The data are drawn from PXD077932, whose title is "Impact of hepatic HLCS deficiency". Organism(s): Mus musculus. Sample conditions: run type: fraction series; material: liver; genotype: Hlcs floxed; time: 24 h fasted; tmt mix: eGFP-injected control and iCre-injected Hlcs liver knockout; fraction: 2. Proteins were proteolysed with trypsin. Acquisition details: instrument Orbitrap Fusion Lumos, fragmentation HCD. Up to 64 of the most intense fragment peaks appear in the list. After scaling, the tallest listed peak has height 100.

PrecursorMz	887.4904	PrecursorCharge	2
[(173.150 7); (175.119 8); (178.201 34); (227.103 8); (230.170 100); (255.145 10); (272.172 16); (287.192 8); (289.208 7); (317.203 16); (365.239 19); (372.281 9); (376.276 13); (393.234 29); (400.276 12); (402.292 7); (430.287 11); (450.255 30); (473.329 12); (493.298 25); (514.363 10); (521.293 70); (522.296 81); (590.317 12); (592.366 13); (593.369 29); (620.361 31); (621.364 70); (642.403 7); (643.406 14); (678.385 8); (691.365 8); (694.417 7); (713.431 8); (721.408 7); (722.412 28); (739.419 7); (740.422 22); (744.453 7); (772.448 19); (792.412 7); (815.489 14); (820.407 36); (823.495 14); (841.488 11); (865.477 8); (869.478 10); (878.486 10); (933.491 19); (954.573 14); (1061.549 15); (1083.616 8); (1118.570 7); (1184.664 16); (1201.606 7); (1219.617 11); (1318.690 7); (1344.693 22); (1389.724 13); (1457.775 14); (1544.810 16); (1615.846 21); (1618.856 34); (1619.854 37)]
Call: (tmt)-SLC(cam)TELQGTVAIPR (0.99)
Calculated monoisotopic mass: 1772.9658 Da
Mass error: +0.3 ppm
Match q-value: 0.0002
Protein: Mannose-binding protein A (Mbl1, P39039)
Precursor neutral mass: 1772.966 Da
Order not shown by the fragments: none
Fragment ions: y1 (175.119), y2 (272.172), y7 (713.431), y8 (841.488), y9 (954.573), y10 (1083.616), y11 (1184.664), y12 (1344.693), y13 (1457.775), b1 (317.203), b2 (430.287), b3 (590.317), b4 (691.365), b5 (820.407), b6 (933.491), b7 (1061.549), b8 (1118.570), b9 (1219.617), b10 (1318.690), b11 (1389.724), y2-NH3 (255.145), b9-H2O (1201.606), a1 (289.208), a2 (402.292), a5 (792.412), parent-H2O²⁺ (878.486), tag ion (230.170)